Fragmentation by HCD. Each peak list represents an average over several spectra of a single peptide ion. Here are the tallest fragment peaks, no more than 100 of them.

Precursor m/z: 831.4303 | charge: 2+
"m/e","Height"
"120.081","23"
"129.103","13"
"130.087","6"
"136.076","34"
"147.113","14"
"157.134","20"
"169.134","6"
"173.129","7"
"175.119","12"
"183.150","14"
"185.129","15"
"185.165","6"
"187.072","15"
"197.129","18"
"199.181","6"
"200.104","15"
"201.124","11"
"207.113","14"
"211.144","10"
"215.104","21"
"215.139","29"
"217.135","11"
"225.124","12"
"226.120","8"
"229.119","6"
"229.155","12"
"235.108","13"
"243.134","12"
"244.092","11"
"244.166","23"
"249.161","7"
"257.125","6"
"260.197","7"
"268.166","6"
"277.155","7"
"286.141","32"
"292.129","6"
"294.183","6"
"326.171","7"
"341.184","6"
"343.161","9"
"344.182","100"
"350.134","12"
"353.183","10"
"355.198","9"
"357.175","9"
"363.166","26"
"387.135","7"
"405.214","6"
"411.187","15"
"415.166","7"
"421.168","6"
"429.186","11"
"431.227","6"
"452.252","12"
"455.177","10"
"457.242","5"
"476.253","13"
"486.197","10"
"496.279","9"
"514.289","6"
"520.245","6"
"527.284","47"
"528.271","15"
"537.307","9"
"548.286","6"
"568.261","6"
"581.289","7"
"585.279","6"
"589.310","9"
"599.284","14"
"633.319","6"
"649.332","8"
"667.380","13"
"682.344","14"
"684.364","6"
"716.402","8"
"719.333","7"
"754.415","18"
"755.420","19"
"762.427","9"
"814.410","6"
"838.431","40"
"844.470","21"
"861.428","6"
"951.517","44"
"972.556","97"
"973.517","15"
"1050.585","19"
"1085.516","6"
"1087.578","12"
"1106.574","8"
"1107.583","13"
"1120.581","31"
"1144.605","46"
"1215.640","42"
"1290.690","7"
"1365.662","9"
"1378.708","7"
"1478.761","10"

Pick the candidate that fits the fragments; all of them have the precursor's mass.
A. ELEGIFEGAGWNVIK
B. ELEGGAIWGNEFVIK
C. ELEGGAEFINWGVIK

A.

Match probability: 99%
Ion assignments:
y1 +K 147.113
y2 +I 260.197
y6 716.402
y8 +GA 844.470
y9 +E 973.517
y10 +F 1120.581
y12 +GI 1290.690
b2 +EL 243.134
y1-H2O 129.103
y1-NH3 130.087
y11-H2O 1215.640
b2-H2O 225.124
b4-H2O 411.187
a2 215.139
a3 344.182
AGWN internal 429.186
immonium F 120.081